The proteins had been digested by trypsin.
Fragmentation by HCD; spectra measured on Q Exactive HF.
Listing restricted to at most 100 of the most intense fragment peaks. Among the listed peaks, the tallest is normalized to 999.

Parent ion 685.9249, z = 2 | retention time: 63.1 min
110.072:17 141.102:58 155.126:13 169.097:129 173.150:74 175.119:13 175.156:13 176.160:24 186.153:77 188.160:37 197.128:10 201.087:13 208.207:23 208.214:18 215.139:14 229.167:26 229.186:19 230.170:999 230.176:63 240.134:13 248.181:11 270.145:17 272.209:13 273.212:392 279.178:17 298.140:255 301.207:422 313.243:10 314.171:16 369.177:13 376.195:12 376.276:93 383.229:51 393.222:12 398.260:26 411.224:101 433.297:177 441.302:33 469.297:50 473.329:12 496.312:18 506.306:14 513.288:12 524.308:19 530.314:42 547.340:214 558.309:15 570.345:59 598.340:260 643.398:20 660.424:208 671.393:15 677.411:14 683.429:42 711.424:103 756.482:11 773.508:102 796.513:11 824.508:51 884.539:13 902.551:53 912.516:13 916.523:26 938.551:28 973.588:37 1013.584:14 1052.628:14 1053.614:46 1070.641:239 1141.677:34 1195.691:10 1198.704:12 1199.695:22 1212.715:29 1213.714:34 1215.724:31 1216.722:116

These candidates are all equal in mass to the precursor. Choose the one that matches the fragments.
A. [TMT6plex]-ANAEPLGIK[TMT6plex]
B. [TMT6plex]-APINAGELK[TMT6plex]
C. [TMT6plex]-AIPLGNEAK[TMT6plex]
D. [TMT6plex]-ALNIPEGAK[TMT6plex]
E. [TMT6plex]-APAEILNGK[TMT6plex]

E = [TMT6plex]-APAEILNGK[TMT6plex].

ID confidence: high
Labelled peaks:
141.102 internal-PA-CO
169.097 internal-PA
201.087 internal-AE
230.170 whole tag
273.212 a1
298.140 internal-PAE
301.207 b1
314.171 internal-AEI
376.276 y1
398.260 b2
411.224 internal-PAEI
433.297 y2
441.302 a3
469.297 b3
524.308 internal-PAEIL
530.314 y3-NH3
547.340 y3
570.345 a4
598.340 b4
643.398 y4-NH3
660.424 y4
677.411 precursor-NH3²⁺
683.429 a5
711.424 b5
756.482 y5-NH3
773.508 y5
796.513 a6
824.508 b6
884.539 y6-H2O
902.551 y6
938.551 b7
973.588 y7
1052.628 y8-H2O
1053.614 y8-NH3
1070.641 y8